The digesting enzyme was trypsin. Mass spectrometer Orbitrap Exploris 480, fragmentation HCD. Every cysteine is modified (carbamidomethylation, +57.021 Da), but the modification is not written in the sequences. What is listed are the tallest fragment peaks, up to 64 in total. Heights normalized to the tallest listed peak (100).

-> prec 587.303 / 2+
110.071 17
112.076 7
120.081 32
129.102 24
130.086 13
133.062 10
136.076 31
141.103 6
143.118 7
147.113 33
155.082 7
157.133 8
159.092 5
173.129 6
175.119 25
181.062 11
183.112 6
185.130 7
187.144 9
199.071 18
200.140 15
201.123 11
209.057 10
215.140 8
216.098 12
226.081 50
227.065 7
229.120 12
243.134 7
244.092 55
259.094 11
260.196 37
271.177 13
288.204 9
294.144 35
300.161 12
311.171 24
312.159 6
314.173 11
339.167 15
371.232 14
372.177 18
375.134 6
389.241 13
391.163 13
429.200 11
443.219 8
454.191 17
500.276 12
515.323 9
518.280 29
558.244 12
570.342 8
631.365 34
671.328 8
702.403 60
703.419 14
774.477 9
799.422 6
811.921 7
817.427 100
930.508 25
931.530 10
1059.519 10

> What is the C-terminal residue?
Lysine (K)

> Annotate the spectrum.
147.113 y1+ | 260.196 y2+ | 389.241 y3+ | 518.280 y4+ | 631.365 y5+ | 702.403 y6+ | 817.427 y7+ | 930.508 y8+ | 244.092 b2+ | 129.102 y1-H2O+ | 130.086 y1-NH3+ | 371.232 y3-H2O+ | 500.276 y4-H2O+ | 799.422 y7-H2O+ | 226.081 b2-H2O+ | 227.065 b2-NH3+ | 339.167 b3-H2O+ | 454.191 b4-H2O+ | 216.098 a2+ | 157.133 internal-AL-CO | 185.130 internal-AL | 201.123 internal-ID-CO | 215.140 internal-LE-CO | 229.120 internal-ID | 243.134 internal-LE | 259.094 internal-EE | 314.173 internal-ALE | 372.177 internal-LEE | 429.200 internal-DALE

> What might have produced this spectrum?
ENIDALEELK, almost certain, 99%

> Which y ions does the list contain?
y1, y2, y3, y4, y5, y6, y7 and y8.

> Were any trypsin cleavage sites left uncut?
No missed cleavages.

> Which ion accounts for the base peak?
The ion y7+ accounts for m/z 817.427: the last 7 residues (DALEELK), charge 1+.

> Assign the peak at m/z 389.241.
m/z: 389.241 | Ion: y3+ | Description: the last 3 residues (ELK), charge 1+